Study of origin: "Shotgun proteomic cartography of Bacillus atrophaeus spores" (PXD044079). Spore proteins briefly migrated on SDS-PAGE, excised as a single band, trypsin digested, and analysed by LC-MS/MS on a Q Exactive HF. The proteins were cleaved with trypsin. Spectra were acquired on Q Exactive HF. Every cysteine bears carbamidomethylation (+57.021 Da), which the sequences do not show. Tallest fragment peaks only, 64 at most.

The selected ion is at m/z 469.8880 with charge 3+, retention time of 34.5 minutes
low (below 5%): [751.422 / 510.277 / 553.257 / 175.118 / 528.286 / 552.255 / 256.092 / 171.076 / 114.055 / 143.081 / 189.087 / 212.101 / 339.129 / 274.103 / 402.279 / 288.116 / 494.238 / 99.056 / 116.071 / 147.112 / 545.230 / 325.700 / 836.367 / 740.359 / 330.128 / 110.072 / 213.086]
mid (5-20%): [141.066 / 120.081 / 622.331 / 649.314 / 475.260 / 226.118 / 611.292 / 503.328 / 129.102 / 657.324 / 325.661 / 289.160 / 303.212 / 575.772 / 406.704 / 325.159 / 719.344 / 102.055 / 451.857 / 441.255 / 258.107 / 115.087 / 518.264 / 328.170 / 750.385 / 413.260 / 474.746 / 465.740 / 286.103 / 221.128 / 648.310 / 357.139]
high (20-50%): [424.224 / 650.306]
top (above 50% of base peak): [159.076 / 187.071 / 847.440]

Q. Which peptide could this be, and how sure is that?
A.
#1 DAADSTPQFGDRK [0.99]

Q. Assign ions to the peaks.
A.
115.087  internal-AA-CO
120.081  immonium F
129.102  y1-H2O+
143.081  internal-AA
147.112  y1+
159.076  a2+
171.076  internal-ST-H2O
187.071  b2+
189.087  internal-ST
226.118  internal-PQ
256.092  internal-ADS-H2O
258.107  b3+
274.103  internal-ADS
303.212  y2+
424.224  y7++
465.740  y8-H2O++
474.746  y8++
475.260  y4+
518.264  y9++
545.230  internal-PQFGD
575.772  y10++
611.292  y11++
622.331  y5+
750.385  y6+
847.440  y7+
Another precursor seems to contribute: RGGGISETFTVRK, charge 3, m/z 469.93; its peaks: b4+ 328.170, y3+ 402.279, b5+ 441.255, y4+ 503.328, b6+ 528.286, b7+ 657.324